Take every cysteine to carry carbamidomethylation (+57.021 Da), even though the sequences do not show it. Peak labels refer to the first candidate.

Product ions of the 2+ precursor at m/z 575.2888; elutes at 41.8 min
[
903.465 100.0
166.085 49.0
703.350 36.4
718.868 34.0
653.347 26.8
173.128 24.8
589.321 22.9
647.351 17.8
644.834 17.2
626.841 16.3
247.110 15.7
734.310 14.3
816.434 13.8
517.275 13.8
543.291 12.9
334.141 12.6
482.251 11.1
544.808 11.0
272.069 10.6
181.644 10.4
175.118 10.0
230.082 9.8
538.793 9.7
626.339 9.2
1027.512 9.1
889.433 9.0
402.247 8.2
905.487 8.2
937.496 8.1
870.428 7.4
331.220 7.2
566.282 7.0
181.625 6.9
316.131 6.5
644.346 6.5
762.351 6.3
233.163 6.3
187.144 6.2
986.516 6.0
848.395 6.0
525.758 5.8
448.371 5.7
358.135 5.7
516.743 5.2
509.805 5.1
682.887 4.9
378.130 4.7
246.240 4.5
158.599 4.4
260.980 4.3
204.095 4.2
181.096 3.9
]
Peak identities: 175.12 y1, 402.25 y3, 517.28 y4, 703.35 y5, 816.43 y6, 903.47 y7, 525.76 y8^2, 247.11 b2, 334.14 b3, 516.74 y8-H2O^2, 316.13 b3-H2O, 543.29 p-CH4SO^2, 566.28 p-H2O^2
Proposed peptide: VM[+15.9949]SLWDLNR
Chance of being right: 99%
Modified residues: oxidation on M2 | Cleavages seen: 7 of 8 | Protein match: Regulator of V-ATPase in vacuolar membrane protein 1 (RAV1, P47104) | Position in protein: 622-630 | Precursor neutral mass: 1148.563 Da

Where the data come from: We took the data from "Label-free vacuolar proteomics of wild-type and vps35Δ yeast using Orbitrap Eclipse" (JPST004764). The biological source of the sample is Saccharomyces cerevisiae. Experimental condition: strain: BY4741; material: isolated vacuoles; genotype: wild type; time: stationary phase. Proteins were proteolysed with trypsin. Fragmentation: HCD; instrument: Orbitrap Eclipse.